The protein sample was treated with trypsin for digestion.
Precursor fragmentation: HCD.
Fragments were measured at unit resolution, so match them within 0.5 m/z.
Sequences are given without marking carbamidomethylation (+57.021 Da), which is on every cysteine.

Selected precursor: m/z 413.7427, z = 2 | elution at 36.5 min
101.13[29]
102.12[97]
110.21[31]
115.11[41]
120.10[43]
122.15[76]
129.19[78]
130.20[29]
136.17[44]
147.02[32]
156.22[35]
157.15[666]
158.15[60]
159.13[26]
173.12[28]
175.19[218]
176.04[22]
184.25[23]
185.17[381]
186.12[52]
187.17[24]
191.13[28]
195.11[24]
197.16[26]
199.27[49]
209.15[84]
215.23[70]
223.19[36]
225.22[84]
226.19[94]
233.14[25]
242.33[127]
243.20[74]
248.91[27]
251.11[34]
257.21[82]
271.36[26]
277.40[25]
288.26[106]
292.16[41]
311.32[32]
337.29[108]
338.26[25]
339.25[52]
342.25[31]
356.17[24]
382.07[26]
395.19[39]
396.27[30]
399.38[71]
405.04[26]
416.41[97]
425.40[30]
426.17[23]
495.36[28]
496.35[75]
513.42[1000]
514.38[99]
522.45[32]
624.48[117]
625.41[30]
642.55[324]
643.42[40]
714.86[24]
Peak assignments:
| m/z | ion |
|---|---|
| 175.19 | y1 +R |
| 288.26 | y2 +L |
| 416.41 | y3 +Q |
| 513.42 | y4 +P |
| 257.21 | y4++ |
| 642.55 | y5 +E |
| 185.17 | b2 +AL |
| 496.35 | y4-NH3 |
| 157.15 | a2 or y1-H2O |
| 624.48 | a6 or y5-H2O |
| 514.38 | y4 iso1 |
| 643.42 | y5 iso1 |
Interpretation: ALEPQLR
Estimated confidence: 0.99
Modified residues: none | Monoisotopic mass: 825.4709 Da | Error: -0.0 ppm | Bonds covered: 5 of 6 | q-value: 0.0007 | Protein match: Serine--tRNA ligase (serS, Q9RUV5) | Residues: 82-88 | Residues the ladder does not order: A1-L2